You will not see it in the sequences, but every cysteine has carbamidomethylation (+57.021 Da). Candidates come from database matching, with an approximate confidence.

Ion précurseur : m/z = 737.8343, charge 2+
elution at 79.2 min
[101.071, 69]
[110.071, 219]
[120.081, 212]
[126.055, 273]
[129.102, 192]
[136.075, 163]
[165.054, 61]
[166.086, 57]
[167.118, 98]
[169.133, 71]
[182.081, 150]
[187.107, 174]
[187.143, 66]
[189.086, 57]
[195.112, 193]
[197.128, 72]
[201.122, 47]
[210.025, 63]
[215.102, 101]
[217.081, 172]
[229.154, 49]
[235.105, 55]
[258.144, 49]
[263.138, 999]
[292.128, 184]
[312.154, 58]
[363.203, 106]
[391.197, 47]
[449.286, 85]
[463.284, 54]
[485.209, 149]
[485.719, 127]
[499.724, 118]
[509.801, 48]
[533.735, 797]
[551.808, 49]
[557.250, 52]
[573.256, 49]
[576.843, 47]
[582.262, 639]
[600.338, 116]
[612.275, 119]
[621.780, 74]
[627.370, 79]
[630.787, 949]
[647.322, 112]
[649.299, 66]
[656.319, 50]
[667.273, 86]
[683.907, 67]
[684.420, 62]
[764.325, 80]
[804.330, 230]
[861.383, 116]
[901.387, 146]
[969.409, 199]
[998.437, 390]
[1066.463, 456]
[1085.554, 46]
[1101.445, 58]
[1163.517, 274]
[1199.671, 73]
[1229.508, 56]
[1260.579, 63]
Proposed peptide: DVPPPPMEPDHPF - 99%
Elemental formula: C68H95N15O20S | Backbone bonds with an ion: 7 of 12 | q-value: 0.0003 | Neutral mass: 1473.654 Da | Residues whose order the peaks leave open: D1-V2, P6-E8, P9-H11
What each peak is: [(263.138, "y2+"), (630.787, "y11++"), (533.735, "y9++"), (582.262, "y10++"), (1066.463, "y9+"), (1163.517, "y10+"), (110.071, "imm. H"), (120.081, "imm. F"), (969.409, "y8+"), (195.112, "int PP"), (187.107, "a2+"), (485.209, "y8++"), (612.275, "y5+"), (215.102, "b2+"), (167.118, "int PP-CO"), (667.273, "int PPMEPD"), (621.780, "y11-H2O++"), (197.128, "int VP"), (169.133, "int VP-CO"), (649.299, "int PPPPME"), (312.154, "b3+"), (166.086, "y1+"), (573.256, "y10-H2O++"), (391.197, "b4-H2O+")]

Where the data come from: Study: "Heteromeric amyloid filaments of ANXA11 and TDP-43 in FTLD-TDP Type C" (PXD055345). The sample originates from Homo sapiens. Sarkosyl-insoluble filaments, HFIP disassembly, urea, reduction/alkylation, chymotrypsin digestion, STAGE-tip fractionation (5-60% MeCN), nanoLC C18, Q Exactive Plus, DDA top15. Conditions of this sample: material: prefrontal cortex, sarkosyl-insoluble filament extract; clinical group: FTLD-TDP type C; extract: sarkosyl-insoluble, chymotrypsin digest; fraction: 1. Enzyme used for proteolysis: chymotrypsin. Which instrument and fragmentation? Q Exactive Plus and HCD.